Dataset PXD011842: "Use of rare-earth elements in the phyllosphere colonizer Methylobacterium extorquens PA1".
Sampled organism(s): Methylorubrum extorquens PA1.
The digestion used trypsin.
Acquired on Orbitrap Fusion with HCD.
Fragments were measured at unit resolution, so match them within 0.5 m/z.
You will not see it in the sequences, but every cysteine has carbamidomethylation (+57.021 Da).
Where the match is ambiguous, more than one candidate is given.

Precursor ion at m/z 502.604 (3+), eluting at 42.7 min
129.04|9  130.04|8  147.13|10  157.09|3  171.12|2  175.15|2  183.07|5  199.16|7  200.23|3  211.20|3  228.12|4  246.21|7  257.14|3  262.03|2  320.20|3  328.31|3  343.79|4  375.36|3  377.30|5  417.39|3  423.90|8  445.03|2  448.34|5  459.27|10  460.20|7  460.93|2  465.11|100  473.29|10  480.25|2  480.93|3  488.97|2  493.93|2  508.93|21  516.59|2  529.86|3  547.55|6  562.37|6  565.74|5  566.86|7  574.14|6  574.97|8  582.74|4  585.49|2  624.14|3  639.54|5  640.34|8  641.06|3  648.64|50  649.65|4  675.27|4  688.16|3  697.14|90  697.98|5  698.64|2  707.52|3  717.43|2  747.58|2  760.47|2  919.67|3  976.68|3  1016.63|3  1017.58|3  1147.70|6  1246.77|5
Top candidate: LPYRPATCVAMVK [firm]
PTMs: only the fixed ones
Chemical formula: C67H112N18O17S2
Monoisotopic mass: 1504.7894 Da
Cleavages seen: 10 of 12
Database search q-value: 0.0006
Measured neutral mass: 1504.790 Da
Stretches of unproven order: P5-T7
Interpreted peaks: [(147.13, "y1"), (246.21, "y2"), (377.30, "y3"), (448.34, "y4"), (547.55, "y5"), (707.52, "y6"), (976.68, "y9"), (488.97, "y9(2+)"), (566.86, "y10(2+)"), (648.64, "y11(2+)"), (697.14, "y12(2+)"), (465.11, "y12(3+)"), (211.20, "b2"), (529.86, "b9(2+)"), (129.04, "y1-H2O"), (459.27, "y12-H2O(3+) or y12-NH3(3+)")]